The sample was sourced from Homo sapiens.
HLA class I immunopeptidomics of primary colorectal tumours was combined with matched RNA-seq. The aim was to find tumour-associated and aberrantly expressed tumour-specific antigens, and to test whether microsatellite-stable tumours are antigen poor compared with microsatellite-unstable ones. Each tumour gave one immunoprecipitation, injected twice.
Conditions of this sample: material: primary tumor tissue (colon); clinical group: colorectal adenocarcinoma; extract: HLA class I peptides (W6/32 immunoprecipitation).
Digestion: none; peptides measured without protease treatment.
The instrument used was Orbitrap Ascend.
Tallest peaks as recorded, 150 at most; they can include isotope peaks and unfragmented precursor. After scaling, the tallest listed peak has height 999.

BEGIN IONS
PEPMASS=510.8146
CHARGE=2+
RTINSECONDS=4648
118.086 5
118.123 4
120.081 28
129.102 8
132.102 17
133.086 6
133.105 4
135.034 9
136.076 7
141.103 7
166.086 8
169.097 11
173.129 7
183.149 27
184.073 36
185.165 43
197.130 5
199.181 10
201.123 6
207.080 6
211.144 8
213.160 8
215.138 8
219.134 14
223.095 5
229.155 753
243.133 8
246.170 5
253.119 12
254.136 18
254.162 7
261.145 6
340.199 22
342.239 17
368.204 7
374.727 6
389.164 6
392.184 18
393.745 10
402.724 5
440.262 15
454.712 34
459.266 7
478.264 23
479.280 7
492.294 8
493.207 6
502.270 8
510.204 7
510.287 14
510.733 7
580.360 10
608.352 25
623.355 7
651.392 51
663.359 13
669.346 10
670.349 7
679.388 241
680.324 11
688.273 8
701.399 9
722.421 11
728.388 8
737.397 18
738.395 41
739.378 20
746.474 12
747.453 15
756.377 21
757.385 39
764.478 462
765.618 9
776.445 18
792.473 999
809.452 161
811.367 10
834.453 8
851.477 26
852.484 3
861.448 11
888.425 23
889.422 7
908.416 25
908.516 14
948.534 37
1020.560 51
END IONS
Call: RPSVPAALPL
Chance of being right: 99%
Matched intensity: 70% | Cleavages seen: 6 of 9 | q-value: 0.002 | From protein: Complement decay-accelerating factor (CD55, P08174) | Protein's organism: Homo sapiens | Observed mass: 1019.615 Da
Interpreted peaks: y1 (132.102) | y1 iso1 (133.105) | internal-PA-CO (141.103) | internal-PA (169.097) | internal-VP (197.130) | y2-H2O (211.144) | y2 (229.155) | b2 (254.162) | b7²⁺ (340.199) | y3 (342.239) | b4 (440.262) | a6 (580.360) | b6 (608.352) | a7 (651.392) | b7 (679.388) | a8 (764.478) | b8 (792.473)